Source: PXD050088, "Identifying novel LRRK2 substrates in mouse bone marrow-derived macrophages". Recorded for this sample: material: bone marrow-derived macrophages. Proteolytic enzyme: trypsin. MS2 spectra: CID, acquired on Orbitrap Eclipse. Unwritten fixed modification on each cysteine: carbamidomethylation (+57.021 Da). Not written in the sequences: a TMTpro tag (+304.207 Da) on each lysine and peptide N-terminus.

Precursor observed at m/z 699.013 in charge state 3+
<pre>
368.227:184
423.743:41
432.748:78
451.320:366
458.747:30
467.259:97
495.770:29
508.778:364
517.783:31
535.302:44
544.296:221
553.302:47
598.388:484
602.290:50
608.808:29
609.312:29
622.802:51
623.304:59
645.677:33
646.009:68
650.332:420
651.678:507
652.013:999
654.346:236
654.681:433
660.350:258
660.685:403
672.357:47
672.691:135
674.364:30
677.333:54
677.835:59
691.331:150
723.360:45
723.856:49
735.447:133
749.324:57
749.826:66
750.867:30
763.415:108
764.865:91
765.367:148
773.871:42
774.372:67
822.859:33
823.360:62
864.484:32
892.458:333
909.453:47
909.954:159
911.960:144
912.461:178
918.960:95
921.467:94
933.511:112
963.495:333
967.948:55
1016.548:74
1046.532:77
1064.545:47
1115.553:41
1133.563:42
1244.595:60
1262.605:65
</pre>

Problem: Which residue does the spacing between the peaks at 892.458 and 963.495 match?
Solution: Taking the difference yields 71.037, in agreement with alanine (A), residue mass 71.037.

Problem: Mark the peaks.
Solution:
451.320  y1 +K
598.388  y2 +F
735.447  y3 +H
368.227  y3^2+
864.484  y4 +E
432.748  y4^2+
602.290  y7^2+ +ATS[+79.9663]
723.360  y9^2+ +LE
535.302  b2 +TE
650.332  b3 +D
763.415  b4 +L
892.458  b5 +E
963.495  b6 +A
1064.545  b7 +T
749.324  b10^2+ +S[+79.9663]EH
822.859  b11^2+ +F
423.743  y4-H2O^2+
933.511  y5-H3PO4
467.259  y5-H3PO4^2+
517.783  y6-H3PO4^2+
553.302  y7-H3PO4^2+
674.364  y9-H3PO4^2+
1046.532  b7-H2O
1133.563  b8-H3PO4
1262.605  b9-H3PO4
773.871  b11-H3PO4^2+
723.856  y9^2+ 13C
749.826  b10^2+ 13C
774.372  b11-H3PO4^2+ 13C
823.360  b11^2+ 13C

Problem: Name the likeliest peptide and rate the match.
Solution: TEDLEATS[+79.9663]EHFK
Estimated probability: 98%
Not ruled out: nothing close